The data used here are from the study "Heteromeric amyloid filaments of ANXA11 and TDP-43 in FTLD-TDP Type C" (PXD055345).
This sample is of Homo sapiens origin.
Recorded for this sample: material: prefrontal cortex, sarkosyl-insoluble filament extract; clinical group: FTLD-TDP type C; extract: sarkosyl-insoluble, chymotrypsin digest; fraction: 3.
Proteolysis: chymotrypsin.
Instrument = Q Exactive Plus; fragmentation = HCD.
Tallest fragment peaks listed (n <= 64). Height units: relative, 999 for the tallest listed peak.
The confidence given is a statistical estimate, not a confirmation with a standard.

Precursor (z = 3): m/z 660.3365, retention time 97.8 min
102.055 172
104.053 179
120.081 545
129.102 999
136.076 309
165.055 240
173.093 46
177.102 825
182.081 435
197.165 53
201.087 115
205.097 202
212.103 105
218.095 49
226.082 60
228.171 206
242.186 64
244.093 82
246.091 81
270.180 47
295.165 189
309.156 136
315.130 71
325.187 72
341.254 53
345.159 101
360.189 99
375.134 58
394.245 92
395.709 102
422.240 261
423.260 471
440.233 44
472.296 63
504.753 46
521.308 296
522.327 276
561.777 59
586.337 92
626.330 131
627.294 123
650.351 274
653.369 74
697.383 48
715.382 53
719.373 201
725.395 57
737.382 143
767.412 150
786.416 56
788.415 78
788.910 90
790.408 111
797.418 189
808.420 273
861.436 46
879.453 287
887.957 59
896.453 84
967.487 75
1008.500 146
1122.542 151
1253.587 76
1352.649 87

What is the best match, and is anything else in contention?
GFPPNIVESAAENMVKLY (high, 99%)

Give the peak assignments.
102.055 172 imm(E)
104.053 179 imm(M)
120.081 545 imm(F)
129.102 999 none
136.076 309 imm(Y)
165.055 240 none
173.093 46 int. AE-CO
177.102 825 a2
182.081 435 y1
197.165 53 none
201.087 115 int. AE
205.097 202 b2
212.103 105 int. PN
218.095 49 int. NM-CO
226.082 60 int. EN-H2O
228.171 206 int. VK
242.186 64 int. KL
244.093 82 int. EN
246.091 81 int. NM
270.180 47 none
295.165 189 y2
309.156 136 int. PPN
315.130 71 int. AEN
325.187 72 int. PNI
341.254 53 int. VKL
345.159 101 int. NMV
360.189 99 none
375.134 58 int. ENM
394.245 92 none
395.709 102 none
422.240 261 int. PPNI
423.260 471 y3
440.233 44 none
472.296 63 int. MVKL
504.753 46 none
521.308 296 int. PPNIV
522.327 276 y4
561.777 59 none
586.337 92 none
626.330 131 b6
627.294 123 none
650.351 274 int. PPNIVE
653.369 74 y5
697.383 48 none
715.382 53 none
719.373 201 none
725.395 57 b7
737.382 143 none
767.412 150 y6
786.416 56 none
788.415 78 none
788.910 90 none
790.408 111 none
797.418 189 none
808.420 273 none
861.436 46 none
879.453 287 none
887.957 59 y16++
896.453 84 y7
967.487 75 y8
1008.500 146 none
1122.542 151 none
1253.587 76 none
1352.649 87 none

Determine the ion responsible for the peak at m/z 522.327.
What appears at m/z 522.327 is y4, namely the last 4 residues (VKLY), charge 1+.

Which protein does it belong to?
Succinate--CoA ligase [ADP-forming] subunit beta, mitochondrial (SUCLA2, Q9P2R7), residues 227 to 244.